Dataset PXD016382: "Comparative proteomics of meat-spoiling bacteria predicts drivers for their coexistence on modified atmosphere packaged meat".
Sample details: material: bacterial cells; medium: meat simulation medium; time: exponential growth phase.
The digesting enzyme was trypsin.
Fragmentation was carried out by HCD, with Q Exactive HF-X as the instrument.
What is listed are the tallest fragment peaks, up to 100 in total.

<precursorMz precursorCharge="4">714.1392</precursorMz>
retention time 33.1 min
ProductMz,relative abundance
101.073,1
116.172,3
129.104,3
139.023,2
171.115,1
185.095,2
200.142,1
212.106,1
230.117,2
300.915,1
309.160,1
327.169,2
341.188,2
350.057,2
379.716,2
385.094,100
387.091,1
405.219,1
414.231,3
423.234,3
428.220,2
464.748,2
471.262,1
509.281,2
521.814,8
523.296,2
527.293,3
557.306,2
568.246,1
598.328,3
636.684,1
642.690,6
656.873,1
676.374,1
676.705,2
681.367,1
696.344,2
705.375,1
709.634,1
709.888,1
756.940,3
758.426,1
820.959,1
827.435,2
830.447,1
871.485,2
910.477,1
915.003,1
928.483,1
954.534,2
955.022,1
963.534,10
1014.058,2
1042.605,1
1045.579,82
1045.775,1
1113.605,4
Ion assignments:
* 830.45 = y8
* 1113.61 = y11
* 557.31 = y11++
* 656.87 = y13++
* 756.94 = y15++
* 820.96 = y16++
* 871.49 = y17++
* 915.00 = y18++
* 963.53 = y19++
* 642.69 = y19+++
* 1014.06 = y20++
* 676.37 = y20+++
* 327.17 = b3
* 428.22 = b4
* 527.29 = b5
* 598.33 = b6
* 827.44 = b8
* 928.48 = b9
* 129.10 = y1-H2O
* 954.53 = y19-H2O++
* 955.02 = y19-NH3++
* 309.16 = b3-H2O
* 509.28 = b5-H2O
* 681.37 = b7-H2O
* 910.48 = b9-H2O
* 171.12 = a2
* 709.63 = precursor-H2O++++
* 709.89 = precursor-NH3++++
* 101.07 = Q immonium
* 676.71 = y20+++ iso1
Ranking:
1) PTQTVATQTPSTQTVAKPSVSASTHTVK	90%
Mods: none | Calculated monoisotopic mass: 2852.4880 Da | Explained intensity: 22% | Bonds covered: 13 of 27 | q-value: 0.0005 | Precursor neutral mass: 2852.528 Da | Order taken from the database: P1-Q3, T7-Q8, T14-V15, A16-K17, P18-V20, S21-K28